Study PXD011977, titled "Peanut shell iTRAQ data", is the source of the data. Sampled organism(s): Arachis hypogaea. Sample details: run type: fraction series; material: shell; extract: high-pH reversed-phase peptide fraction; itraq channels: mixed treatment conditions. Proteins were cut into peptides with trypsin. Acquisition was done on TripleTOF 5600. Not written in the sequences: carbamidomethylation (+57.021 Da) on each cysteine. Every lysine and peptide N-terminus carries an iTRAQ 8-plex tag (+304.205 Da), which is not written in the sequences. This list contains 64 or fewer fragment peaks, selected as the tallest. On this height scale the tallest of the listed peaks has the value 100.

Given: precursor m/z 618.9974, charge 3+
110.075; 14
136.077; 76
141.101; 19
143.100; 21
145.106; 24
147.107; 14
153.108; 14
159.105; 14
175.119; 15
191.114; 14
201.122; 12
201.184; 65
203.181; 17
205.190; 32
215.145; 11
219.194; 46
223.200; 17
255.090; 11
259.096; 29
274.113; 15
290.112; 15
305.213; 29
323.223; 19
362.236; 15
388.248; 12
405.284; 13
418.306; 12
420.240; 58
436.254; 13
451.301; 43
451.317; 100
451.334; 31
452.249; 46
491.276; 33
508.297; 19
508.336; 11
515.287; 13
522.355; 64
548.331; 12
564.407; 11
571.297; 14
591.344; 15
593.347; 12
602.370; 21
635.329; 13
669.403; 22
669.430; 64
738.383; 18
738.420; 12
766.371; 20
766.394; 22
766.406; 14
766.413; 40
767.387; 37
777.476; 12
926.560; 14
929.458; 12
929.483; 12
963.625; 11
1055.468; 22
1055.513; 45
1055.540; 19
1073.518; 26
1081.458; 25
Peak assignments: 451.32 y1; 136.08 imm Y; 669.43 y3; 522.36 y2; 420.24 b1; 1055.51 b7-H2O; 491.28 b2; 305.21 whole tag; 1073.52 b7; 591.34 a3; 766.41 b4; 926.56 y6; 929.46 b5
Candidate sequences:
1. DAQFYGSIFAK | 99%
Mods: only the fixed ones
Chemical formula: C73[13C]14H131N19[15N]2O23
Cleavages seen: 8 of 10
Precursor neutral mass: 1853.970 Da
Order not fixed by the main ion series: Q3-F4, G6-S7